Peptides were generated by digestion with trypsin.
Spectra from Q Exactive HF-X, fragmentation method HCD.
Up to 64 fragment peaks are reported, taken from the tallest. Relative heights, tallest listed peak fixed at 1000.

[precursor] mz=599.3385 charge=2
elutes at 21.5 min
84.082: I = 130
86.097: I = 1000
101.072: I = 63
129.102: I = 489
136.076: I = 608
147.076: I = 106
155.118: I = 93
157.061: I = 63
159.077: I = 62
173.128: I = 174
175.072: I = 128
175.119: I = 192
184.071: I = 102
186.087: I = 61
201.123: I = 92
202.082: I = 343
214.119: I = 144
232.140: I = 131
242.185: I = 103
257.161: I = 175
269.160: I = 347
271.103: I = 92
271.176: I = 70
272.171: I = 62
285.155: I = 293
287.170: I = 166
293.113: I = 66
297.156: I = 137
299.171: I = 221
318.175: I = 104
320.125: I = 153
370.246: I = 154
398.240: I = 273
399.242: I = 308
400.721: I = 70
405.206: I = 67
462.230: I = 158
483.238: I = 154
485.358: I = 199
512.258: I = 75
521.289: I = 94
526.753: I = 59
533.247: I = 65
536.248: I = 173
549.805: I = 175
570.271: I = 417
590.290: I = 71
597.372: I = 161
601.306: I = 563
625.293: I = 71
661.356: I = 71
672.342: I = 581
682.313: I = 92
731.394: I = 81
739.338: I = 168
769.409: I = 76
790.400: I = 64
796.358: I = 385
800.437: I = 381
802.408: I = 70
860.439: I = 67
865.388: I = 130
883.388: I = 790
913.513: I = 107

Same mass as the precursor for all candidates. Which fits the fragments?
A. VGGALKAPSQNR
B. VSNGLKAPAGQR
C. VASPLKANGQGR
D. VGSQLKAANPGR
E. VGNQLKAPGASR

Candidate A. Match counts for b and y ions: 12 for A, 2 for B, 3 for C, 4 for D and 3 for E.

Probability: 0.99
Fragment assignments: 84.08 K-NH3 immonium, 86.10 L/I immonium, 101.07 Q immonium, 129.10 a2, 175.12 y1, 186.09 internal-GGA, 214.12 b3, 257.16 a4, 285.16 b4, 299.17 internal-GGAL, 370.25 a5, 398.24 b5, 400.72 y7^2+, 521.29 y10^2+, 549.81 y11^2+, 597.37 b7, 601.31 y5, 672.34 y6, 800.44 y7, 913.51 y8
Probable co-eluting peptide: GGSISGGGYGSGGGK/2 at m/z 599.28, with 202.08 b3, 318.18 y4, 405.21 y5, 462.23 y6, 625.29 y7, 682.31 y8, 739.34 y9, 796.36 y10, 883.39 y11